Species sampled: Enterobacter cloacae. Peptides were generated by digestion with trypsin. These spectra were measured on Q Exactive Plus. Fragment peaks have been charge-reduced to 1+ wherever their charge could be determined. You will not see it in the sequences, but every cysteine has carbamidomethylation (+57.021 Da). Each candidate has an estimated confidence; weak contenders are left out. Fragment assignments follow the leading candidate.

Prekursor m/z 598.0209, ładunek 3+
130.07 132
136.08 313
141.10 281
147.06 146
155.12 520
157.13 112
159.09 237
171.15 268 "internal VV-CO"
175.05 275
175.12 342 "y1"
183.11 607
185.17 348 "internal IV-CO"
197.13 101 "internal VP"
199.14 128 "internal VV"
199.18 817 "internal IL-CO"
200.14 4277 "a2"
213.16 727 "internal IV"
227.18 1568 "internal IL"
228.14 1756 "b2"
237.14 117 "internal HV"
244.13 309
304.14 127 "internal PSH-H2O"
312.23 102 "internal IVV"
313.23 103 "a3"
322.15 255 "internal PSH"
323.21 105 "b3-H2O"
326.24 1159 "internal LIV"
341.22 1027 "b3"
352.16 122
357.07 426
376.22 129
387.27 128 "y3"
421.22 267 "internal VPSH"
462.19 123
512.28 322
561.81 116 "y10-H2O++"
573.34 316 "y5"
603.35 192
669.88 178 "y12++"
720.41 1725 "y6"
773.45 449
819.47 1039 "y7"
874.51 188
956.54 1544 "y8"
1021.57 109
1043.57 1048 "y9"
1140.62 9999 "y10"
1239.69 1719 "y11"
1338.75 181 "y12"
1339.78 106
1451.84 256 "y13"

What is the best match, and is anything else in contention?
NILIVVPSHVFGEVLR - confident

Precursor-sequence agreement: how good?
+0.1 ppm, based on a calculated m/z of 598.0208.

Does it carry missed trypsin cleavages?
No site was missed.